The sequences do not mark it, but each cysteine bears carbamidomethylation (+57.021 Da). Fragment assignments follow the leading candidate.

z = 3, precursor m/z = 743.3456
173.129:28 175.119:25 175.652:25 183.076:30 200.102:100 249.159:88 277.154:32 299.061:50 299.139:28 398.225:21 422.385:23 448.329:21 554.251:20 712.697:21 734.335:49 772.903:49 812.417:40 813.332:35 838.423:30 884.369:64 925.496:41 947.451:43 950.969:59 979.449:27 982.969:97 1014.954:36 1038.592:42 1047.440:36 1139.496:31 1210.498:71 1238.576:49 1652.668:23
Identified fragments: 175.119 [y1+]; 183.076 [b2-NH3+]; 200.102 [b2+]; 398.225 [y7-H2O++]; 947.451 [y17-CH4SO++]; 979.449 [y17++]; 982.969 [y18-CH4SO++]; 1014.954 [y18++]
Proposed sequence: AQASMM(ox)TM(ox)ASLEMTNPAVRR
Chance of being right: 15%
Runners-up: AQASM(ox)M(ox)TMASLEMTNPAVRR - 15%; AQASM(ox)MTM(ox)ASLEMTNPAVRR - 10%; AQASMM(ox)TMASLEM(ox)TNPAVRR - 5%
These differ only in where the modification sits.
Neutral mass: 2227.015 Da
Probable co-eluting peptide: YIYYASGDSYER (2+), giving 277.154 [b2+]; 813.332 [y7+]; 884.369 [y8+]; 1047.440 [y9+]; 1210.498 [y10+]

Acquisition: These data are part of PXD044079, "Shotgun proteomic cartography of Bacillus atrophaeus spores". The sample analysed here came from Bacillus atrophaeus ATCC 9372. Sample conditions: strain: ATCC 9372; material: spores; extract: SDS-PAGE single band, trypsin digest. Peptides were generated by digestion with trypsin. Run on Q Exactive HF.